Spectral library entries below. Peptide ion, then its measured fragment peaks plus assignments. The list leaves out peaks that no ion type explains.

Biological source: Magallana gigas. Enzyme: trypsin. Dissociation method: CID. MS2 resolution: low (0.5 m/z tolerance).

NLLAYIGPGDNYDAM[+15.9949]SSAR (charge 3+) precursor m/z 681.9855
341.2 106 b3
412.2 129 b4
420.4 103 y4
558.2 126 b5-NH3
567.1 171 y5
575.4 185 b5
638.5 184 y6
646.3 126 b12^2+
650.4 242 y12^2+
671.5 138 b6-NH3
688.3 100 b6
735.5 999 y14^2+
753.4 320 y7
812.9 84 b15^2+
816.9 632 y15^2+
852.6 296 y16^2+
900.1 135 b17^2+ or y17-H2O^2+
908.9 219 y17^2+
916.2 123 y8
1030.5 99 y9
Estimated probability: 0.99

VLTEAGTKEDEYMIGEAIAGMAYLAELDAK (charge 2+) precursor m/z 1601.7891
646.4 122 y6
759.5 141 y7
922.5 173 y8
993.6 190 y9
1044.5 345 b10
1124.6 149 y10
1173.5 168 b11
1181.6 494 y11
1182.6 150 y11 isotope
1252.6 799 y12
1253.7 210 y12 isotope
1336.5 223 b12
1365.6 281 y13
1380.6 180 y26^2+
1436.6 475 y14
1437.7 175 y14 isotope
1467.6 262 b13
1493.2 277 b28^2+
1495.9 213 y28^2+
1562.7 190 b14-H2O
1565.7 154 y15
1580.7 999 b14
1581.8 313 b14 isotope
1622.6 182 y16
1735.8 319 y17
1736.6 173 y17 isotope
1766.8 375 b16
1767.7 174 b16 isotope
1837.7 291 b17
1838.8 157 b17 isotope
1866.8 246 y18
1867.8 149 y18 isotope
1932.9 131 b18-H2O
1950.8 624 b18
1951.9 394 b18 isotope
Estimated probability: 0.99